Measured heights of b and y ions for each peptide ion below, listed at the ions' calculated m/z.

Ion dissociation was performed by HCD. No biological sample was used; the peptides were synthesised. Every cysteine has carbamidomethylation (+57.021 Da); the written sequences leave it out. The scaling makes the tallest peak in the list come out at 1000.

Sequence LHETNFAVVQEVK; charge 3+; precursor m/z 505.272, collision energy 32
Masse 147.113 Int. 110 y1
Masse 246.181 Int. 200 y2
Masse 251.150 Int. 230 b2
Masse 298.145 Int. 30 b5²⁺
Masse 301.679 Int. 60 y5²⁺
Masse 351.213 Int. 20 y6²⁺
Masse 371.680 Int. 80 b6²⁺
Masse 375.224 Int. 140 y3
Masse 380.193 Int. 150 b3
Masse 407.198 Int. 30 b7²⁺
Masse 481.241 Int. 90 b4
Masse 503.282 Int. 360 y4
Masse 595.283 Int. 660 b5
Masse 602.351 Int. 870 y5
Masse 701.419 Int. 1000 y6
Masse 742.352 Int. 750 b6
Masse 772.456 Int. 230 y7
Masse 813.389 Int. 320 b7
Masse 912.457 Int. 90 b8
Masse 919.525 Int. 10 y8

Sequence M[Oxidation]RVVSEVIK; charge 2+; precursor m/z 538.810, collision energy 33
Masse 147.113 Int. 750 y1
Masse 260.197 Int. 450 y2
Masse 295.160 Int. 10 b5²⁺
Masse 304.144 Int. 10 b2
Masse 359.265 Int. 80 y3
Masse 359.681 Int. 90 b6²⁺
Masse 403.212 Int. 10 b3
Masse 409.215 Int. 20 b7²⁺
Masse 465.293 Int. 20 y8²⁺
Masse 502.281 Int. 70 b4
Masse 575.340 Int. 30 y5
Masse 589.313 Int. 60 b5
Masse 674.408 Int. 40 y6
Masse 718.355 Int. 1000 b6
Masse 773.477 Int. 60 y7
Masse 817.424 Int. 870 b7
Masse 930.508 Int. 240 b8

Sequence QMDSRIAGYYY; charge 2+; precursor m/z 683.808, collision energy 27
Masse 182.081 Int. 818 y1
Masse 260.106 Int. 91 b2
Masse 345.145 Int. 909 y2
Masse 511.740 Int. 91 b9²⁺
Masse 618.266 Int. 91 b5
Masse 731.350 Int. 227 b6
Masse 802.388 Int. 182 b7
Masse 859.409 Int. 227 b8
Masse 992.484 Int. 136 y8
Masse 1022.472 Int. 1000 b9
Masse 1107.510 Int. 455 y9
Masse 1185.536 Int. 227 b10
Masse 1238.551 Int. 91 y10

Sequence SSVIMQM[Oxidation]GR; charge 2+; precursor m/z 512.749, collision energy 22
Masse 175.071 Int. 90 b2
Masse 175.119 Int. 60 y1
Masse 232.140 Int. 60 y2
Masse 274.140 Int. 420 b3
Masse 319.641 Int. 30 y5²⁺
Masse 376.183 Int. 180 y6²⁺
Masse 379.176 Int. 110 y3
Masse 387.224 Int. 280 b4
Masse 425.717 Int. 350 y7²⁺
Masse 507.234 Int. 430 y4
Masse 518.264 Int. 80 b5
Masse 638.275 Int. 1000 y5
Masse 646.323 Int. 20 b6
Masse 751.359 Int. 850 y6
Masse 850.427 Int. 110 y7

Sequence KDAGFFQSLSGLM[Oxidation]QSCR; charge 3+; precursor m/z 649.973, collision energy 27
Masse 175.119 Int. 120 y1
Masse 244.129 Int. 50 b2
Masse 275.624 Int. 10 y4²⁺
Masse 315.166 Int. 40 b3
Masse 333.666 Int. 30 b6²⁺
Masse 335.150 Int. 120 y2
Masse 349.141 Int. 270 y5²⁺
Masse 372.188 Int. 30 b4
Masse 397.695 Int. 100 b7²⁺
Masse 405.683 Int. 120 y6²⁺
Masse 422.182 Int. 340 y3
Masse 434.194 Int. 120 y7²⁺
Masse 441.211 Int. 160 b8²⁺
Masse 477.710 Int. 310 y8²⁺
Masse 497.753 Int. 30 b9²⁺
Masse 519.256 Int. 340 b5
Masse 534.252 Int. 50 y9²⁺
Masse 541.269 Int. 120 b10²⁺
Masse 550.240 Int. 550 y4
Masse 569.780 Int. 40 b11²⁺
Masse 577.768 Int. 30 y10²⁺
Masse 626.322 Int. 40 b12²⁺
Masse 641.798 Int. 20 y11²⁺
Masse 666.325 Int. 260 b6
Masse 697.276 Int. 800 y5
Masse 699.840 Int. 20 b13²⁺
Masse 715.332 Int. 20 y12²⁺
Masse 794.383 Int. 250 b7
Masse 807.385 Int. 10 b15²⁺
Masse 810.360 Int. 150 y6
Masse 867.381 Int. 590 y7
Masse 881.415 Int. 430 b8
Masse 954.413 Int. 1000 y8
Masse 994.499 Int. 180 b9
Masse 1067.497 Int. 80 y9
Masse 1081.531 Int. 120 b10
Masse 1138.553 Int. 200 b11
Masse 1154.529 Int. 140 y10
Masse 1251.637 Int. 100 b12
Masse 1398.672 Int. 20 b13

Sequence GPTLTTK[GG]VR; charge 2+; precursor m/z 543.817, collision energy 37
Masse 155.081 Int. 300 b2
Masse 175.119 Int. 190 y1
Masse 256.129 Int. 330 b3
Masse 274.187 Int. 80 y2
Masse 470.261 Int. 30 b5
Masse 516.325 Int. 120 y3
Masse 617.373 Int. 400 y4
Masse 718.421 Int. 1000 y5
Masse 831.505 Int. 500 y6
Masse 932.552 Int. 400 y7